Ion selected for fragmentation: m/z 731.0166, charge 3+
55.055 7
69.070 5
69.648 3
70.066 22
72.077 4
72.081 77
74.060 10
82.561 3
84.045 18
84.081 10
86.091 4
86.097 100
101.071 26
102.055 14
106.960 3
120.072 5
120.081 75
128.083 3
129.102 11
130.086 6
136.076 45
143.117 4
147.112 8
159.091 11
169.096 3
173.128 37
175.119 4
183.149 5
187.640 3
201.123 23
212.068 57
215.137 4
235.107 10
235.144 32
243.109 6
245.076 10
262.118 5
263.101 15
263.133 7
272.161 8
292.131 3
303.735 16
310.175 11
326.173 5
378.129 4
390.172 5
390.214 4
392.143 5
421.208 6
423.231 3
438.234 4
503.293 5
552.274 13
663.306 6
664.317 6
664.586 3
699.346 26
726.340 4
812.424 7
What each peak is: 147.112 = y1 +K, 74.060 = y1 2+, 310.175 = y2 +Y, 438.234 = y3 +Q, 552.274 = y4 +N, 699.346 = y5 +F, 812.424 = y6 +I, 663.306 = b5, 129.102 = y1-H2O, 130.086 = y1-NH3, 421.208 = y3-NH3, 235.144 = a2, 235.107 = int(DF-CO), 243.109 = int(NQ), 245.076 = int(DE), 262.118 = int(FN), 263.101 = int(DF), 292.131 = int(QY), 326.173 = int(PLD), 378.129 = int(DFD), 392.143 = int(FDE), 70.066 = immonium P, 72.081 = immonium V, 84.045 = immonium E-H2O, 84.081 = immonium K-NH3, 86.097 = immonium L/I, 101.071 = immonium Q, 102.055 = immonium E, 120.081 = immonium F, 136.076 = immonium Y
Peptide candidates: {"VYDREPLDFDEIFNQYK": "probable"}
Mods: none | Formula: C101H143N23O32 | Monoisotopic mass: 2190.0269 Da | Precursor error: +0.5 ppm | Matched intensity: 70% | Bond coverage: 7 of 16 | Source protein: Adenylosuccinate synthetase (purA, A0ABN9YI06) | Location: 173-189 | Species: Fructobacillus tropaeoli | Observed mass: 2190.028 Da

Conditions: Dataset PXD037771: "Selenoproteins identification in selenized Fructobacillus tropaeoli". The sample derives from Fructobacillus tropaeoli. Experimental condition: strain: CRL 2034; material: cell-free extract; medium: MRSf; time: 24 h growth; extract: size-exclusion chromatography selenium peak fraction, trypsin digest. Protein digestion was performed with trypsin. Recorded with HCD fragmentation (instrument: Q Exactive HF).